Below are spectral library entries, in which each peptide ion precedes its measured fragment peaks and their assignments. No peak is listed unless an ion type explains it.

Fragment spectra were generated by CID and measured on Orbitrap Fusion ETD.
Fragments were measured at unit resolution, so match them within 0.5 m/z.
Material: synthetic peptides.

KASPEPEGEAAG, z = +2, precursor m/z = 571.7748
• peak 218.13 I=2 <y3>
• peak 287.14 I=3 <b3>
• peak 404.20 I=2 <y5>
• peak 498.89 I=21 <b10++>
• peak 513.28 I=16 <b5>
• peak 514.28 I=3 <b5 13C>
• peak 525.40 I=15 <b11-H2O++>
• peak 534.40 I=100 <b11++>
• peak 562.65 I=21 <prec-H2O++>
• peak 630.27 I=16 <y7>
• peak 631.30 I=3 <y7 13C>
• peak 739.37 I=3 <b7>
• peak 856.38 I=5 <y9>
• peak 857.45 I=2 <y9 13C>
• peak 943.38 I=3 <y10>
• peak 996.50 I=17 <b10>
• peak 997.48 I=5 <b10 13C>
Match confidence: very high